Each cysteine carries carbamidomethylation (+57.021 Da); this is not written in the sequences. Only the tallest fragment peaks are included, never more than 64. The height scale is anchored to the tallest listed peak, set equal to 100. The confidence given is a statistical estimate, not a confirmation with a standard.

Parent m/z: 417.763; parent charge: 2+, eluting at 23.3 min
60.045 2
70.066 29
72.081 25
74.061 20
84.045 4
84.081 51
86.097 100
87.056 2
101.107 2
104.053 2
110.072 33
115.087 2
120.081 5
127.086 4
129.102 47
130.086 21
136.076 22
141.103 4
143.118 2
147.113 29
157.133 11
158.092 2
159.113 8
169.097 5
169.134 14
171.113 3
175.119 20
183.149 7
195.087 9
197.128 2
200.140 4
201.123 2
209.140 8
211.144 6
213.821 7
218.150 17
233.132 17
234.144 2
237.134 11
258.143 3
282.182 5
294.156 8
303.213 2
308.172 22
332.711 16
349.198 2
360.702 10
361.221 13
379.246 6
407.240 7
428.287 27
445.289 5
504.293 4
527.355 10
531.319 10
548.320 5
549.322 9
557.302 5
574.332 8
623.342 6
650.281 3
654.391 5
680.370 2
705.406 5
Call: LGHVPIAK
Certainty: 99%
PTMs: none
Share of listed intensity explained: 71%
From protein: phosphoenolpyruvate carboxykinase (GTP) (DPMN_174514, A0A9D4E6I1)
Observed mass: 833.511 Da
Explained peaks: 86.097 -> L/I immonium, 84.081 -> K-NH3 immonium, 129.102 -> y1-H2O, 110.072 -> H immonium, 70.066 -> P immonium, 147.113 -> y1, 428.287 -> y4, 72.081 -> V immonium, 308.172 -> b3, 130.086 -> y1-NH3, 218.150 -> y2, 332.711 -> y6(2+), 169.134 -> internal VP-CO, 361.221 -> y7(2+), 237.134 -> internal HV, 527.355 -> y5, 195.087 -> internal GH, 294.156 -> internal GHV, 209.140 -> internal HV-CO, 407.240 -> b4, 183.149 -> internal PI-CO, 211.144 -> internal PI, 379.246 -> a4, 282.182 -> internal PIA, 200.140 -> y2-H2O, 504.293 -> b5, 171.113 -> b2, 197.128 -> internal VP, 143.118 -> a2, 101.107 -> K immonium, 201.123 -> y2-NH3

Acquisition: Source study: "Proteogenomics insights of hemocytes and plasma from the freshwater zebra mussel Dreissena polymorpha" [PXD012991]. Biological source: Dreissena polymorpha. Protease used: trypsin. The mass spectrometer used for acquisition was Q Exactive.